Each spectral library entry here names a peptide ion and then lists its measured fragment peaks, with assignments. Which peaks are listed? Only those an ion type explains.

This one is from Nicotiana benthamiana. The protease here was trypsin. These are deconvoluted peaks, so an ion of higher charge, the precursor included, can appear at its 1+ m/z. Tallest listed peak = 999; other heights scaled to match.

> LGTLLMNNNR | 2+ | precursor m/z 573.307
171.113	139	b(2)+
175.119	197	y(1)+
254.149	281	b(3)-H2O+
272.160	291	b(3)+
367.234	150	b(4)-H2O+
517.247	277	y(4)+
648.287	999	y(5)+
761.371	941	y(6)+
857.432	506	y(7)-NH3+
874.453	294	y(7)+
1032.523	290	y(9)+
Confidence in the match: 99%

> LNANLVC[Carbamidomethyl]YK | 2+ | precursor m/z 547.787
129.102	650	y(1)-H2O+
130.086	185	y(1)-NH3+
136.076	588	Y immonium
147.113	450	y(1)+
158.092	156	internal-NA-CO
186.087	158	internal-NA
200.139	258	a(2)+
211.108	260	b(2)-NH3+
213.160	205	internal-LV
228.134	729	b(2)+
299.170	275	b(3)+
310.175	313	y(2)+
470.206	889	y(3)+
569.274	602	y(4)+
682.359	406	y(5)+
796.401	515	y(6)+
867.438	999	y(7)+
981.481	599	y(8)+
Confidence in the match: 99%